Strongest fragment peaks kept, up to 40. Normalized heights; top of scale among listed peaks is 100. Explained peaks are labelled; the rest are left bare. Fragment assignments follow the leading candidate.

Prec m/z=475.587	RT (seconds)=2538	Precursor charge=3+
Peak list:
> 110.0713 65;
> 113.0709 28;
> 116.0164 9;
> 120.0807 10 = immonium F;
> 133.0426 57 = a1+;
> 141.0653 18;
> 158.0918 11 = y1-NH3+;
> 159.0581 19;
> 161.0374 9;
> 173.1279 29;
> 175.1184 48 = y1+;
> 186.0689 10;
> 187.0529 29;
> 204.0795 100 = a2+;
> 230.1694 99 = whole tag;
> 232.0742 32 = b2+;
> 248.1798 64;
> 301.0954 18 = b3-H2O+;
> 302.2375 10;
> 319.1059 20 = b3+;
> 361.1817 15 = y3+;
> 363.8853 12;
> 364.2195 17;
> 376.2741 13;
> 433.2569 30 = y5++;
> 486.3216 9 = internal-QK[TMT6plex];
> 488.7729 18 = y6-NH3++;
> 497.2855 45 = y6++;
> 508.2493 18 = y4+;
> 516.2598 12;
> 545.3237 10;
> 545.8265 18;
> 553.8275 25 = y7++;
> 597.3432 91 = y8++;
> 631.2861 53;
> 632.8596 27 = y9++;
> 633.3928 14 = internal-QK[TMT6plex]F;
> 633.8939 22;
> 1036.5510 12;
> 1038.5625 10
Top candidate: C[Carbamidomethyl]ASIQK[TMT6plex]FGER
Assignment confidence: 50%
Not ruled out: C[Carbamidomethyl]ASLQK[TMT6plex]FGER, probability 50%
These differ only by I and L, which have the same mass.
Observed mass: 1423.739 Da

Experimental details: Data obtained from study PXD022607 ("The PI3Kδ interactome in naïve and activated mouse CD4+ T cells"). Sample: Mus musculus. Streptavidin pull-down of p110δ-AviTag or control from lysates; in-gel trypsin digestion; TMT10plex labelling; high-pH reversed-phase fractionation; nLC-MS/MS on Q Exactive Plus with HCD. Sample details: material: CD4+ T cell blasts; extract: streptavidin affinity purification; mixed: p110δ-AviTag vs control pull-down, unstimulated vs TCR-stimulated. The protease here was trypsin. Measured on Q Exactive Plus (HCD).